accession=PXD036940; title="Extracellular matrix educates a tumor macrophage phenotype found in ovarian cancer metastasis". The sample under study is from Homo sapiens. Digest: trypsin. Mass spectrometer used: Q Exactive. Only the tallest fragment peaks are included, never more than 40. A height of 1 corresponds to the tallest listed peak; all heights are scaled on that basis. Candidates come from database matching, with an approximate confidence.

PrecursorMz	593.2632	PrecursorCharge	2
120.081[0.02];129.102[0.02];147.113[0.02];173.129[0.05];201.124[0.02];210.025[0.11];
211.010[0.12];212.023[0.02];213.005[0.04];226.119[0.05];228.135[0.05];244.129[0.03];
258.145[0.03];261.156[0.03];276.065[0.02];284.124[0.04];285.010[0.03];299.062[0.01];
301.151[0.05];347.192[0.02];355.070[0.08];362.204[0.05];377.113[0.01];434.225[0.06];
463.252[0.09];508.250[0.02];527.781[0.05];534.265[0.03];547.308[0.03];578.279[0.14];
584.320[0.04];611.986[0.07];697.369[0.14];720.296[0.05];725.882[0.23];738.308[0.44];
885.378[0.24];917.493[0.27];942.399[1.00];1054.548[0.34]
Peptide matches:
1. [Carbamyl]-SLGFC[Carbamidomethyl]DTTNK - 85%
PTMs: carbamylation on the N-terminus and carbamidomethylation on C5
Formula: C48H76N14O19S
Matched intensity: 55%
Bonds covered: 8 of 9
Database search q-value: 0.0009
Protein: Complement C1q subcomponent subunit A (C1QA, P02745)
Protein positions: 186-195
Neutral mass: 1184.512 Da
Order taken from the database: S1-L2
Assignments:
120.081[0.02] = Imm-F;129.102[0.02] = y1-H2O;147.113[0.02] = y1;173.129[0.05] = none;201.124[0.02] = none;210.025[0.11] = none;
211.010[0.12] = none;212.023[0.02] = none;213.005[0.04] = none;226.119[0.05] = b2-H2O;228.135[0.05] = none;244.129[0.03] = b2;
258.145[0.03] = none;261.156[0.03] = y2;276.065[0.02] = int C[Carbamidomethyl]D;284.124[0.04] = none;285.010[0.03] = none;299.062[0.01] = none;
301.151[0.05] = b3;347.192[0.02] = none;355.070[0.08] = none;362.204[0.05] = y3;377.113[0.01] = int C[Carbamidomethyl]DT;434.225[0.06] = none;
463.252[0.09] = y4;508.250[0.02] = none;527.781[0.05] = none;534.265[0.03] = none;547.308[0.03] = none;578.279[0.14] = y5;
584.320[0.04] = none;611.986[0.07] = none;697.369[0.14] = none;720.296[0.05] = y6-H2O;725.882[0.23] = none;738.308[0.44] = y6;
885.378[0.24] = y7;917.493[0.27] = none;942.399[1.00] = y8;1054.548[0.34] = none